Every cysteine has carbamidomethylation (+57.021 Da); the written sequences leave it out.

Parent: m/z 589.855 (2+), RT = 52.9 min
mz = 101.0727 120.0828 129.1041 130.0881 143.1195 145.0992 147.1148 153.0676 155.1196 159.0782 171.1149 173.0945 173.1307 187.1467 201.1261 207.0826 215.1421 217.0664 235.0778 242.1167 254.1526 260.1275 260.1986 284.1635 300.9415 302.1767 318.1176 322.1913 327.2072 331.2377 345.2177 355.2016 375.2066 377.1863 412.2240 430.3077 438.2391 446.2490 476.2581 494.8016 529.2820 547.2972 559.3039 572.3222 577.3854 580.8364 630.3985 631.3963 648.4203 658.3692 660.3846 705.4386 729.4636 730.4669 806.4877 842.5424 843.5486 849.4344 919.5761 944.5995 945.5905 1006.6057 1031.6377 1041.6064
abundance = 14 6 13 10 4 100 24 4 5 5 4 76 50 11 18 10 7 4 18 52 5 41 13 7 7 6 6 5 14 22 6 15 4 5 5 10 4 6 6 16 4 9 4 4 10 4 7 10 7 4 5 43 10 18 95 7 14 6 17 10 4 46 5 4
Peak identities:
147.1148,y1
260.1986,y2
331.2377,y3
430.3077,y4
648.4203,y6
705.4386,y7
806.4877,y8
919.5761,y9
1006.6057,y10
173.0945,b2
260.1275,b3
129.1041,y1-H2O
130.0881,y1-NH3
494.8016,y10-H2O++
242.1167,b3-H2O
355.2016,b4-H2O
145.0992,a2
143.1195,int VA-CO
159.0782,int AS
171.1149,int VA
173.1307,int SI-CO
187.1467,int IT-CO
201.1261,int SI
215.1421,int IT
284.1635,int SIT-H2O
302.1767,int SIT
375.2066,int GAFV
377.1863,int TGAF
120.0828,immonium F
Proposed peptide: TASITGAFVALK [strong]
Chemical formula: C54H91N13O16
Calculated monoisotopic mass: 1177.6707 Da
Matched intensity: 74%
Bond coverage: 9 of 11
Protein match: Multifunctional fusion protein (rph, A0AAW9JSX9)
Measured neutral mass: 1177.695 Da
Stretches of unproven order: T1-A2, A7-F8

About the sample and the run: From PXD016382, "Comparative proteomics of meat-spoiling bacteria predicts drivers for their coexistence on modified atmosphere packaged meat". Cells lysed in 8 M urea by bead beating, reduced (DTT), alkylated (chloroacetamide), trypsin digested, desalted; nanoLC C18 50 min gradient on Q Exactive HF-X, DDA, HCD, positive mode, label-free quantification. Experimental condition: material: bacterial cells; medium: meat simulation medium; time: exponential growth phase. The peptides result from digestion with trypsin. The measurements used Q Exactive HF-X as the mass spectrometer and HCD for fragmentation.